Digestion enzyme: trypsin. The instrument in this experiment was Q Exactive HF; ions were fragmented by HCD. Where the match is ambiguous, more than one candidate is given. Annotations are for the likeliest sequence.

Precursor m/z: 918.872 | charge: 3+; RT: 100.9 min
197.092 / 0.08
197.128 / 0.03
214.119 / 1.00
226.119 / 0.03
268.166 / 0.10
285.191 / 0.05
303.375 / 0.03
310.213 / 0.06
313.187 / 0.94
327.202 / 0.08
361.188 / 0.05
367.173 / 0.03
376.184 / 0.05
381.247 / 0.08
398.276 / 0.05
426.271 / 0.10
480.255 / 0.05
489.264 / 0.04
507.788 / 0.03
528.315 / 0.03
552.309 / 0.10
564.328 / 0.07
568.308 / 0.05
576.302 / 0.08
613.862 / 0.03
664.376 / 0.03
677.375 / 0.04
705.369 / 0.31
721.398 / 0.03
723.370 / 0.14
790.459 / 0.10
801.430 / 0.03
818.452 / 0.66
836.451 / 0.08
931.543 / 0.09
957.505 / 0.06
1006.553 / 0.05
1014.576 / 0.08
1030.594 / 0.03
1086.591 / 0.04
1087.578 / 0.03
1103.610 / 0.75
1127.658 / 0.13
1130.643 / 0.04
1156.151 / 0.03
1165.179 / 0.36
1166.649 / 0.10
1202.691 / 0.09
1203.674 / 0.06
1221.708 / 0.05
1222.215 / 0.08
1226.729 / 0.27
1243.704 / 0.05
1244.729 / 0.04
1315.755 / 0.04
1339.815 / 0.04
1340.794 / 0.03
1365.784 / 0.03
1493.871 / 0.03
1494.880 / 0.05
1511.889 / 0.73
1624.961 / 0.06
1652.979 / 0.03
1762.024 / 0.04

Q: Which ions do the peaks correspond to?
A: b2-NH3 = 197.092, internal PV = 197.128, b2 = 214.119, internal PGA = 226.119, internal LPG = 268.166, a3 = 285.191, internal VLP = 310.213, b3 = 313.187, internal NVL = 327.202, internal TQH = 367.173, y3 = 376.184, a4 = 398.276, b4 = 426.271, internal LTQH = 480.255, y4 = 489.264, internal PGIIF = 528.315, y10 2+ = 552.309, internal PGALTQ = 568.308, y5 = 576.302, y6-H2O = 705.369, y6 = 723.370, y7-H2O = 818.452, y7 = 836.451, y8-H2O = 931.543, y9 = 1006.553, y10-NH3 = 1086.591, y10 = 1103.610, b11 = 1130.643, y22-H2O 2+ = 1156.151, y22 2+ = 1165.179, y11 = 1202.691, y23 2+ = 1221.708, y23 2+ isotope = 1222.215, b12 = 1243.704, y12 = 1315.755, b13 = 1340.794, y14-H2O = 1493.871, y14-NH3 = 1494.880, y14 = 1511.889, y15 = 1624.961, y16 = 1762.024

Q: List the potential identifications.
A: VNVLPGALTQHIPVLVPGIIFSLNDK
Est. probability: 99%

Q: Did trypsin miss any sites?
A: It has none.